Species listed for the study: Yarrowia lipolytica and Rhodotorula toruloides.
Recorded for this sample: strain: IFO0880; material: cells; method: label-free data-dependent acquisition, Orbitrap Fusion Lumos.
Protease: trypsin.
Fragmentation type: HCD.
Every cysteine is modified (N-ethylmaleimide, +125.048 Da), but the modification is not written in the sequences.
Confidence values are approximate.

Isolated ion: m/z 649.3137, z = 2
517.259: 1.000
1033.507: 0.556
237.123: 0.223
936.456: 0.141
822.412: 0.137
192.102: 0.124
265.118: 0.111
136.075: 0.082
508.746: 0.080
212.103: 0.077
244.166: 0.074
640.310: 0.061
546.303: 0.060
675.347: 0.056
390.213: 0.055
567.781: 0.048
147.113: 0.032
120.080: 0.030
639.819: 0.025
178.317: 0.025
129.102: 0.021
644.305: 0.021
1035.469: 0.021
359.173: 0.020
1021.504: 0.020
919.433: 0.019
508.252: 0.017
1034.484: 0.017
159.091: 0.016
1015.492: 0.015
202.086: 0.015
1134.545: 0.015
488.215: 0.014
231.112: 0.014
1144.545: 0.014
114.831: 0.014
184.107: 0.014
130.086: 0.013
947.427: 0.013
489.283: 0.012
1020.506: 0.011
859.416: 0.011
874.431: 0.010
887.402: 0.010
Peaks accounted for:
- y9++, 517.259
- y9+, 1033.507
- a2+, 237.123
- y8+, 936.456
- y7+, 822.412
- b2+, 265.118
- immonium Y, 136.075
- y9-NH3++, 508.746
- internal PN, 212.103
- prec-H2O++, 640.310
- y5+, 546.303
- y6+, 675.347
- y3+, 390.213
- y10++, 567.781
- y1+, 147.113
- immonium F, 120.080
- y1-H2O+, 129.102
- internal PNFEGV, 644.305
- internal PNF, 359.173
- y8-NH3+, 919.433
- y9-H2O++, 508.252
- immonium W, 159.091
- y9-H2O+, 1015.492
- internal PNFE, 488.215
- internal PN-CO, 184.107
- y1-NH3+, 130.086
- b9-H2O+, 947.427
- y4+, 489.283
Peptide: YTPNFEGVGWK - 99%
PTMs: none | Formula: C62H84N14O17 | Error: -0.8 ppm | Explained intensity: 87% | Backbone bonds with an ion: 9 of 10 | Residues whose order the peaks leave open: G9-W10